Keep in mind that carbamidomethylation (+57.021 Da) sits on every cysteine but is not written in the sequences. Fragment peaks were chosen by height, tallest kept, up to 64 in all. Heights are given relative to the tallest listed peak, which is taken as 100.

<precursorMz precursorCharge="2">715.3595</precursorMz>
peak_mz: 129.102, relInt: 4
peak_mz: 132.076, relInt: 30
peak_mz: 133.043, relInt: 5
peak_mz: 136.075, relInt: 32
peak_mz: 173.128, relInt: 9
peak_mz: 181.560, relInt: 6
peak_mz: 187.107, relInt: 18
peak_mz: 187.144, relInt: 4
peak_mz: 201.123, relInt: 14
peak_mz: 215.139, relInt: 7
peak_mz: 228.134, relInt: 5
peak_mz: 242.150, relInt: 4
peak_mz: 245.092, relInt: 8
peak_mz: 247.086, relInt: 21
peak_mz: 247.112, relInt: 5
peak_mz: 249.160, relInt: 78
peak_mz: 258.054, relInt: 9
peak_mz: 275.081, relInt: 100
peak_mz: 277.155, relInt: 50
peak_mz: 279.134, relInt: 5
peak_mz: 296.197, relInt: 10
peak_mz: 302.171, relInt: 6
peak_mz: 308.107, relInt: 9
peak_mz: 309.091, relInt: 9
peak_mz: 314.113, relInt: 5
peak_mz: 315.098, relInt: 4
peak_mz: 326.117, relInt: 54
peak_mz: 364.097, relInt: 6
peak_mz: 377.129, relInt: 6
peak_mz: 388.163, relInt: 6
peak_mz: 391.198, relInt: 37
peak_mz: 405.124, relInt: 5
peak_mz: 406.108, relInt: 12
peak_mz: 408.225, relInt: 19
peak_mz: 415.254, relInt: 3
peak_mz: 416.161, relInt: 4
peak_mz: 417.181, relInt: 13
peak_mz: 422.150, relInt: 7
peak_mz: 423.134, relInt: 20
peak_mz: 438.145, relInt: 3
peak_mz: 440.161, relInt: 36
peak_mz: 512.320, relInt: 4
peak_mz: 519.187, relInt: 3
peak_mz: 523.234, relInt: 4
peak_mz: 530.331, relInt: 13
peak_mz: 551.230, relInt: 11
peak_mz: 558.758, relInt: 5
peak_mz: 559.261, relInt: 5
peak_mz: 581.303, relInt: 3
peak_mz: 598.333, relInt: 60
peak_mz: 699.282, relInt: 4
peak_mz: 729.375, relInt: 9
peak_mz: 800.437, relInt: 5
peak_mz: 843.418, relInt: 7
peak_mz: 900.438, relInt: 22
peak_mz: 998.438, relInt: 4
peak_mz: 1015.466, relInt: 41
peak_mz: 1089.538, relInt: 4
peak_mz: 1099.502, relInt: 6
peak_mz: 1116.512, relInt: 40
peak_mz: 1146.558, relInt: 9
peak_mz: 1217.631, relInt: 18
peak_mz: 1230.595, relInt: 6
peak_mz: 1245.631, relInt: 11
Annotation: 598.333 y6, 1015.466 y10, 1116.512 y11, 900.438 y9, 187.107 y2, 201.123 b2, 296.197 b3-H2O, 173.128 a2, 729.375 y7, 843.418 y8, 302.171 int(SIT), 1099.502 y11-NH3, 559.261 y11++ iso1, 558.758 y11++, 998.438 y10-NH3, 415.254 b4, 581.303 y6-NH3
Shortlist:
  LSITDGNMPGTRPA, probability 99%
PTMs: none | Precursor error: +0.9 ppm | Backbone bonds with an ion: 8 of 13 | Protein: Myeloid leukemia factor 2 (MLF2, Q15773) | Location: 41-54 | Taxon: Homo sapiens | Cleavage: one end was not made by the enzyme

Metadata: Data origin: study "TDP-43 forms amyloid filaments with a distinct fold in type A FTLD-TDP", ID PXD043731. The biological source of the sample is Homo sapiens. Sarkosyl-insoluble, pronase-treated TDP-43 filaments dissolved in HFIP, reduced, alkylated, chymotrypsin-digested, STAGE-tip fractionated; nanoLC C18 (HSS T3) on Orbitrap Eclipse, DDA HCD MS2. Digestion enzyme: chymotrypsin. MS2 spectra: HCD, acquired on Orbitrap Eclipse.